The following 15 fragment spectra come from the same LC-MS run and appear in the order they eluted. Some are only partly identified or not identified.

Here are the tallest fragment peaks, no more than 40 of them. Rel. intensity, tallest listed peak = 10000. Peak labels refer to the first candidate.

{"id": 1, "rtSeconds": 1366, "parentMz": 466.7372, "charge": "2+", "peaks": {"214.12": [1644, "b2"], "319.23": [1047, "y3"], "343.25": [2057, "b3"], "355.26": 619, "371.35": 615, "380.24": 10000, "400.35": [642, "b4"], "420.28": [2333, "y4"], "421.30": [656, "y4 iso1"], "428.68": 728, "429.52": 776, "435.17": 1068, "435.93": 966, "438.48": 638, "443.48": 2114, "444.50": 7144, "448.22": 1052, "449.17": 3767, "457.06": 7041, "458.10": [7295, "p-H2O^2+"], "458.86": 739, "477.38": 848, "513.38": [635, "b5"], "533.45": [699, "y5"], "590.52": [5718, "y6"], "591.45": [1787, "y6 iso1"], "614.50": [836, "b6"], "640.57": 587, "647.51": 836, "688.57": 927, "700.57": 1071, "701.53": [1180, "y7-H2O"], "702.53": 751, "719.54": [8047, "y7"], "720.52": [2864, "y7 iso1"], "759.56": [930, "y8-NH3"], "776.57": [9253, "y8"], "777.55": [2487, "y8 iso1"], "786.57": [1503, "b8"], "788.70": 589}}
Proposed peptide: (cam)-VGEGITGDK (80%)

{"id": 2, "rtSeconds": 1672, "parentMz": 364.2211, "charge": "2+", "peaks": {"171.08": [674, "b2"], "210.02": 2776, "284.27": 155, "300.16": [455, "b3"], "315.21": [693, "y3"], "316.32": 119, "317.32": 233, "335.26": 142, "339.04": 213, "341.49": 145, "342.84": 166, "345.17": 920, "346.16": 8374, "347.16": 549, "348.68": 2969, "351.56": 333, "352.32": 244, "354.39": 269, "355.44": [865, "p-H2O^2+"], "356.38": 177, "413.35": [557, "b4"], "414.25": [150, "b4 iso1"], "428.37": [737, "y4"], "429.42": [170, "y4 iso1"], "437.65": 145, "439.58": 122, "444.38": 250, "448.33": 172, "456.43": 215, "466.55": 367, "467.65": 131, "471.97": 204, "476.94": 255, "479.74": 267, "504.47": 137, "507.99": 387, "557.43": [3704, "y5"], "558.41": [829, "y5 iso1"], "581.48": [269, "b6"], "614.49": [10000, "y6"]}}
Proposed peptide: IGELPAK (98%)
Error: +0.1 ppm
Explained intensity: 48%
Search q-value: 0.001
Specificity: one end was not made by the enzyme

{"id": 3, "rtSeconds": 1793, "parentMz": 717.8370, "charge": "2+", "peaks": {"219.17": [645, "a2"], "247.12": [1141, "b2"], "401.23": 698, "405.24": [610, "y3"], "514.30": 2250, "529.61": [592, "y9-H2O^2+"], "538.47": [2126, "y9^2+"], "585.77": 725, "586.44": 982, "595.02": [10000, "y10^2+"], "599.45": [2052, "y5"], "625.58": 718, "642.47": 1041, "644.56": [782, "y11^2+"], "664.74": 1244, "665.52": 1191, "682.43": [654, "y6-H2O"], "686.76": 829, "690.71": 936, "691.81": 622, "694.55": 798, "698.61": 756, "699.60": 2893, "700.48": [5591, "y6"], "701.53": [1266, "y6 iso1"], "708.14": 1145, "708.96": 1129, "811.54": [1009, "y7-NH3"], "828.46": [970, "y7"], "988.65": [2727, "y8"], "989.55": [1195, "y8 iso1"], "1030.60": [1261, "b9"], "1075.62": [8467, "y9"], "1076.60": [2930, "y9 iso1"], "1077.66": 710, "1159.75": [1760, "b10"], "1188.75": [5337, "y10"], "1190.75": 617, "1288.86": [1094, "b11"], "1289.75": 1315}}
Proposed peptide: FVISC(cam)QTGHEEK (99%)
Error: -1.0 ppm
Explained intensity: 72%
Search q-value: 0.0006
Specificity: one end was not made by the enzyme

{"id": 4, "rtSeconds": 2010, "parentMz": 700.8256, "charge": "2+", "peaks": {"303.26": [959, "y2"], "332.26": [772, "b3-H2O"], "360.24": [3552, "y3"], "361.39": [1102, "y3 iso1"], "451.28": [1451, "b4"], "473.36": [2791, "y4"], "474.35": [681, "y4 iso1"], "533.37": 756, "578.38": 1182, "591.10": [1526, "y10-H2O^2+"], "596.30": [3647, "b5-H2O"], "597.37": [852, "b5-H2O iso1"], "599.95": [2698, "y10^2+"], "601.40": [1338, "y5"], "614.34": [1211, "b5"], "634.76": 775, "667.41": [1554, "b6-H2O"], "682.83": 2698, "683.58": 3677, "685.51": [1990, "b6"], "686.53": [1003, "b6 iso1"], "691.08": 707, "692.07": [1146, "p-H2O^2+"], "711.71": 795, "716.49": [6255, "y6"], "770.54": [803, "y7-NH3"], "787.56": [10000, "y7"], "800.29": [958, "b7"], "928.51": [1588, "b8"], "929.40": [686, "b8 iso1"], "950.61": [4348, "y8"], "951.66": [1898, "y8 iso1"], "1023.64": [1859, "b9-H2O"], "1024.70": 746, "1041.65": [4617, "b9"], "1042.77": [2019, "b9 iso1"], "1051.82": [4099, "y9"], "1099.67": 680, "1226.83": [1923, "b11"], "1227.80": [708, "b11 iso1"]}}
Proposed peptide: DSFTYADQLGQR (99%)
Error: -0.1 ppm
Explained intensity: 85%
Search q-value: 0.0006
Specificity: one end was not made by the enzyme

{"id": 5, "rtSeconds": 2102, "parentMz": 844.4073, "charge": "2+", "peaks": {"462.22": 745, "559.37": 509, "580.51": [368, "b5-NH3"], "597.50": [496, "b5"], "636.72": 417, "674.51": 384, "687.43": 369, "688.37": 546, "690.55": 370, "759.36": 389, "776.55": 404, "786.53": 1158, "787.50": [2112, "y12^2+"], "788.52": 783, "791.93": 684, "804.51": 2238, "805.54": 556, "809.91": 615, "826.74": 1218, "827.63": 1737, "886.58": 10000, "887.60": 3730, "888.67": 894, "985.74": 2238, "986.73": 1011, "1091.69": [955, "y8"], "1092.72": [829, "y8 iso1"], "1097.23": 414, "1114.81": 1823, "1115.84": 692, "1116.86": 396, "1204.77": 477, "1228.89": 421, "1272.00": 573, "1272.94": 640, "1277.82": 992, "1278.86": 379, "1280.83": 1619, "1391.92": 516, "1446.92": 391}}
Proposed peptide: NQQLIENNFYYNK (40%)

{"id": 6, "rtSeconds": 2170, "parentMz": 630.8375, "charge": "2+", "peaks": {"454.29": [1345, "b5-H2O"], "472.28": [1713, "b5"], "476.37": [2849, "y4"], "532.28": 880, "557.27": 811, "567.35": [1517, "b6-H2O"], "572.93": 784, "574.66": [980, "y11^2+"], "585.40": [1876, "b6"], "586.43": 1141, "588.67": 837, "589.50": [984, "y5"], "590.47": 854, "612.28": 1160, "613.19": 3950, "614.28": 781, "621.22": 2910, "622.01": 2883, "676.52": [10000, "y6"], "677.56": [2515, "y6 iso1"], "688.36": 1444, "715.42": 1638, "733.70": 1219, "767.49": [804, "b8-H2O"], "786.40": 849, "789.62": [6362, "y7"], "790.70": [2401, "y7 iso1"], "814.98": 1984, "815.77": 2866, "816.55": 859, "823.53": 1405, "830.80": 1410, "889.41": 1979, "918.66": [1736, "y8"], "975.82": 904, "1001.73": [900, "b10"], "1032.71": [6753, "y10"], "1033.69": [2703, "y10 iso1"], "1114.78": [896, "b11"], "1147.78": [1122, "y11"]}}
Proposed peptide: LDGGEISISELK (99%)
Error: -0.4 ppm
Explained intensity: 59%
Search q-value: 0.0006
Specificity: one end was not made by the enzyme

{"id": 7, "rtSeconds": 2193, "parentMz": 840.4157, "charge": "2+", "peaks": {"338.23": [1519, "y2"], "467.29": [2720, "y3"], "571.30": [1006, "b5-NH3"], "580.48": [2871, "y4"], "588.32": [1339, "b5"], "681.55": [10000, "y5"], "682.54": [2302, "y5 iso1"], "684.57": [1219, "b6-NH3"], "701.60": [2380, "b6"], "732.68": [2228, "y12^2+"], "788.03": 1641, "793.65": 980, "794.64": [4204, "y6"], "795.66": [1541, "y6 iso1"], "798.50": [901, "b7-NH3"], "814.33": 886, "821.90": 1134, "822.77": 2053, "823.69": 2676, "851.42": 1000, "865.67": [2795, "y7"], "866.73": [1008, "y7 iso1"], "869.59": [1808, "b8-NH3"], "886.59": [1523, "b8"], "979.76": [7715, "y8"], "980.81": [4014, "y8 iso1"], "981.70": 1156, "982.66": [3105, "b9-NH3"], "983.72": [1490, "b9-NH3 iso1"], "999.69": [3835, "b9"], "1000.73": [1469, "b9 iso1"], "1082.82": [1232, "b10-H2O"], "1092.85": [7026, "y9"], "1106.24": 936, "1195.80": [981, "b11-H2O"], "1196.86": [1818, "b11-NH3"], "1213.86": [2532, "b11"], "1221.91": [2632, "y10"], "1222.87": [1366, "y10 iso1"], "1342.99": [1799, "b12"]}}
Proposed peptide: TDNQEINAITLEYR (99%)
Error: +0.4 ppm
Explained intensity: 87%
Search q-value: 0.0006
Specificity: one end was not made by the enzyme

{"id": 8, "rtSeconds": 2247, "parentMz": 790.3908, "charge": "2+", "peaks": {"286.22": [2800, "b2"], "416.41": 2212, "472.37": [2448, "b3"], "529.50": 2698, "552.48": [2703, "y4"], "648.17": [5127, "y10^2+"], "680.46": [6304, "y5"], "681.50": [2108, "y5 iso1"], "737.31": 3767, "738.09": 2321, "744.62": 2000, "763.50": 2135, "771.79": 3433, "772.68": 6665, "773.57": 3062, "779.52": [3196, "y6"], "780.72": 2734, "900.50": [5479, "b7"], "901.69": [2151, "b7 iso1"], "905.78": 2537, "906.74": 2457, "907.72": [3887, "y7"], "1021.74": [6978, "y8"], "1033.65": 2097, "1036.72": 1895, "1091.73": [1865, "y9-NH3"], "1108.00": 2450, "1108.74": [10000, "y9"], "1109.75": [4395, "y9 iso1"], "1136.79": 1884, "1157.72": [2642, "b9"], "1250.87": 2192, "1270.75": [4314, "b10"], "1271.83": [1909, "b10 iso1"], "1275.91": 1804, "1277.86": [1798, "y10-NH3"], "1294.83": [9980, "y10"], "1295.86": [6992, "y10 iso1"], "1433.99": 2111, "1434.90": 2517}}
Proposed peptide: (cam)-IDWSNQVQEIYK (65%); or ID(cam)WSNQVQEIYK (5%)

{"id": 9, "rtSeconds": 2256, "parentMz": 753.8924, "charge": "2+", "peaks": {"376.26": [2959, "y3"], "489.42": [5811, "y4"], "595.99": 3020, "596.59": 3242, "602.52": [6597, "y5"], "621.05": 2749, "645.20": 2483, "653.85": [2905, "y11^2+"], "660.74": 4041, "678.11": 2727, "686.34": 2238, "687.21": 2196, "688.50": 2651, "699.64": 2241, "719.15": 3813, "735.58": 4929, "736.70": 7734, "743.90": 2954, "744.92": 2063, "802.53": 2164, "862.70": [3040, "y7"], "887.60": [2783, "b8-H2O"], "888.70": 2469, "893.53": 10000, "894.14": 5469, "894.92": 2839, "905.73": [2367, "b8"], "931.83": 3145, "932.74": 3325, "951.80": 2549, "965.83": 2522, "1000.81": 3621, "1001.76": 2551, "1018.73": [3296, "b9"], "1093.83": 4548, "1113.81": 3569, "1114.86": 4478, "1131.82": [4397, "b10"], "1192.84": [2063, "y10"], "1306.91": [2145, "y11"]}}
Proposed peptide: SINSNEFIIINN(deam)K (65%); or SINSNEFIIIN(deam)NK (30%)

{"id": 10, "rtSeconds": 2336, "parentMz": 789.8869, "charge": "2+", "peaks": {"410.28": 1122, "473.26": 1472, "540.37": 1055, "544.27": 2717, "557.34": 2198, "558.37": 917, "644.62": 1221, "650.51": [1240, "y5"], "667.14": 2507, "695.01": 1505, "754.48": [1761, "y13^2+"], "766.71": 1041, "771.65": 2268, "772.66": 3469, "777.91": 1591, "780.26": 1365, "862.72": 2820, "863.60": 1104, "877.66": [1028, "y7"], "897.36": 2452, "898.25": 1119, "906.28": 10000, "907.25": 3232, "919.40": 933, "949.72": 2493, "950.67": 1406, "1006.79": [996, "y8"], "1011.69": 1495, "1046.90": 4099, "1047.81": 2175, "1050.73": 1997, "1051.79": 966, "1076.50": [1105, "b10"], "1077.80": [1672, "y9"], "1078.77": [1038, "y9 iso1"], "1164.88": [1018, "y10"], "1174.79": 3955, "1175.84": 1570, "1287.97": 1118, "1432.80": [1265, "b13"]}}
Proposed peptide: ADDLSAEQVFNQ(deam)IK (45%); or ADDLSAEQVFN(deam)QIK (40%)

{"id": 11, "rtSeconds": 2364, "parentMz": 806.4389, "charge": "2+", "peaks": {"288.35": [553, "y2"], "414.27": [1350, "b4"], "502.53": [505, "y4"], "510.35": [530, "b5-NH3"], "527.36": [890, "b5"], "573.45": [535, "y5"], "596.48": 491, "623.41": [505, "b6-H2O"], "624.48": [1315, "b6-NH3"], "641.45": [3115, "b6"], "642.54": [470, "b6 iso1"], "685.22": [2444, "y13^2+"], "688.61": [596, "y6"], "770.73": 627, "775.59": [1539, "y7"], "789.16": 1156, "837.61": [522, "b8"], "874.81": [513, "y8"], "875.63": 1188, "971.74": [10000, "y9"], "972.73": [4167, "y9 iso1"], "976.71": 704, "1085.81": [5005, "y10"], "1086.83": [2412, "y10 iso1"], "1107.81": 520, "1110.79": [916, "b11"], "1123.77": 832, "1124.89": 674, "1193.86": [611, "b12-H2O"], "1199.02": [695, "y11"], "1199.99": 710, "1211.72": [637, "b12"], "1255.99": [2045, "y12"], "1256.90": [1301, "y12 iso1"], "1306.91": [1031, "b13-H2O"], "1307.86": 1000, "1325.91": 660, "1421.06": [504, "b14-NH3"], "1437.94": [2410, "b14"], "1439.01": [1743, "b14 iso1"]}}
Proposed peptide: (cam)-ADLGLNPVSDATLIR (35%); or AD(cam)LGLNPVSDATLIR (30%)

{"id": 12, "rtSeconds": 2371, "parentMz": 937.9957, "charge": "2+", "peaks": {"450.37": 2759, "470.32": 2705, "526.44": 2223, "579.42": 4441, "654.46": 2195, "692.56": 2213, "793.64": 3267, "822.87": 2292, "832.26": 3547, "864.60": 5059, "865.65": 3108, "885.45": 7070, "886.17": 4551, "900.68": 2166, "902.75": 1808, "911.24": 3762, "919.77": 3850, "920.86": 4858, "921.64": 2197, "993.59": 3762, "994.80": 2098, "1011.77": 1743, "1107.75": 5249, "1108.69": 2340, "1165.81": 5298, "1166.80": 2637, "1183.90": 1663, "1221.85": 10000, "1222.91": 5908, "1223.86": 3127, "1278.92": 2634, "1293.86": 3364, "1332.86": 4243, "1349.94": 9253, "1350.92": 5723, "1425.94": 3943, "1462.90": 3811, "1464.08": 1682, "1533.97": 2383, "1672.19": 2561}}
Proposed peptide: unidentified

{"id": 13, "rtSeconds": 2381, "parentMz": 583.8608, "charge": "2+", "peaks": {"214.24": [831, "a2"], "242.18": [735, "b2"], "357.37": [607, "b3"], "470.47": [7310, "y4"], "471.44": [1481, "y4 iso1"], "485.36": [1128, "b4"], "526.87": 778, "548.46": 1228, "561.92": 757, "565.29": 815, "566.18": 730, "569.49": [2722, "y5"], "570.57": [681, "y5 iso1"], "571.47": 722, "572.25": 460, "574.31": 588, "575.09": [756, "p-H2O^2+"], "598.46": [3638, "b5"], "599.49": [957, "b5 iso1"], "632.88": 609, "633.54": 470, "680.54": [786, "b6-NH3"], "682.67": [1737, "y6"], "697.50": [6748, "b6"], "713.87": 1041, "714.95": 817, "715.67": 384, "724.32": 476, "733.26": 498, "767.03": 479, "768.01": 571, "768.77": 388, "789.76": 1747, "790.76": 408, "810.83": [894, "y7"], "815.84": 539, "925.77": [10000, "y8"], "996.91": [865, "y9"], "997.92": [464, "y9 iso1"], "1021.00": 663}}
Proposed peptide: (cam)-IADQLVPLLK (70%)

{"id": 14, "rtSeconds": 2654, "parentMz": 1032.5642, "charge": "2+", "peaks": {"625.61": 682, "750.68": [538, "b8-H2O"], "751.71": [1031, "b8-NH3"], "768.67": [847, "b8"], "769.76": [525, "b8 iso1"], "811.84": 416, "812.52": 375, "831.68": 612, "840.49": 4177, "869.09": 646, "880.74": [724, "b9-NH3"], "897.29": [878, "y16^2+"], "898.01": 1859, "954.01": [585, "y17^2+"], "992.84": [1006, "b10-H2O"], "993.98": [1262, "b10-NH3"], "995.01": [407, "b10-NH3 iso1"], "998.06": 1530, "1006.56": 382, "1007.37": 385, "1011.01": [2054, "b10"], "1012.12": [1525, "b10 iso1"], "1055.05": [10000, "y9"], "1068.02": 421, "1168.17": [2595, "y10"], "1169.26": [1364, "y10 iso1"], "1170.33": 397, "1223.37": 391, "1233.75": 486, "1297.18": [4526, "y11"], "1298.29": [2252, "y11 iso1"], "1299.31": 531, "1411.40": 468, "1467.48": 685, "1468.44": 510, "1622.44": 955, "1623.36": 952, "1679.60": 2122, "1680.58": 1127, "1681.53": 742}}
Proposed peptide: SALNPDGIELPADIIE(cam)VIK (20%); or SALNPDGIELPAD(cam)IIEVIK (15%)

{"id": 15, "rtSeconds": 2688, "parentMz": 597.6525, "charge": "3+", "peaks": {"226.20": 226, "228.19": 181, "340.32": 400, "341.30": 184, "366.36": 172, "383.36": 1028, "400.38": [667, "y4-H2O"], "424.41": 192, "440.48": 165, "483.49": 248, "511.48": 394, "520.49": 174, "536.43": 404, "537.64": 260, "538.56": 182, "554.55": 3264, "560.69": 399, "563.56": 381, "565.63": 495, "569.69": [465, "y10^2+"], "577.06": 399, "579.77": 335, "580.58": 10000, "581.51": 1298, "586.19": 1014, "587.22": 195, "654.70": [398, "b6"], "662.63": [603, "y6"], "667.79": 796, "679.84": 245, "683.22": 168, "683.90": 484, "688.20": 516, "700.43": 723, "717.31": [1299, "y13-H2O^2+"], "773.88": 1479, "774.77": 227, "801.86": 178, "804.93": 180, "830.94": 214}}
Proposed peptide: INLVDVFLNTPFEGGR (50%)

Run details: The study covers Mycoplasmoides genitalium G37 and Mycoplasma mycoides subsp. capri str. GM12. The study tests whether the surface protein hexosylation system, which uses hexoses cleaved from exogenous oligosaccharides, is conserved in minimal-genome mycoplasmas, including the synthetic minimal bacterium JCVI-Syn3A. Membrane-enriched proteins were digested and analysed by LC-MS/MS to find hexosylated peptides and sites. Stationary-phase cells grown in SP4 with maltose, PBS-washed, osmotically lysed, membranes pelleted at 36,000 x g; Rapigest, reduction/alkylation, trypsin/Lys-C digest, C18 cleanup; nanoLC C18 on Orbitrap Velos Pro, top-18 CID DDA. Proteins were digested with trypsin. Instrument for these spectra: LTQ Orbitrap Velos Pro. Fragment masses are of low resolution, good to about 0.5 m/z.